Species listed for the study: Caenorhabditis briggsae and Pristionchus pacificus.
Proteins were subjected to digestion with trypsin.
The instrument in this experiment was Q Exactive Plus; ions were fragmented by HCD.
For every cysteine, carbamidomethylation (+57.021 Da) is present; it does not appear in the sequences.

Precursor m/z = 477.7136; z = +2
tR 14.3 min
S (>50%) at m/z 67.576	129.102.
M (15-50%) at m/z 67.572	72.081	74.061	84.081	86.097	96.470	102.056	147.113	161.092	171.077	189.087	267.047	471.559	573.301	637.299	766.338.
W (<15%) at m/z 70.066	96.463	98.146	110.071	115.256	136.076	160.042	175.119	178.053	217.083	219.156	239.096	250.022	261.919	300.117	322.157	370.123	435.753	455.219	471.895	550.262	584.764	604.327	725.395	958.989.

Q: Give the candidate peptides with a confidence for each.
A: TSESVEM[Oxidation]R
ID confidence: almost certain, 99%

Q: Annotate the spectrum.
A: 189.087 is b(2), 161.092 is a(2), 637.299 is y(5), 72.081 is immonium V, 102.056 is immonium E, 171.077 is b(2)-H2O, 74.061 is a(1), 766.338 is y(6), 573.301 is y(5)-CH4SO, 175.119 is y(1), 300.117 is b(3)-H2O, 550.262 is y(4), 322.157 is y(2)

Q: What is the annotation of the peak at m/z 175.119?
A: That peak, m/z 175.119, is y(1): the last residue (R), charge 1+.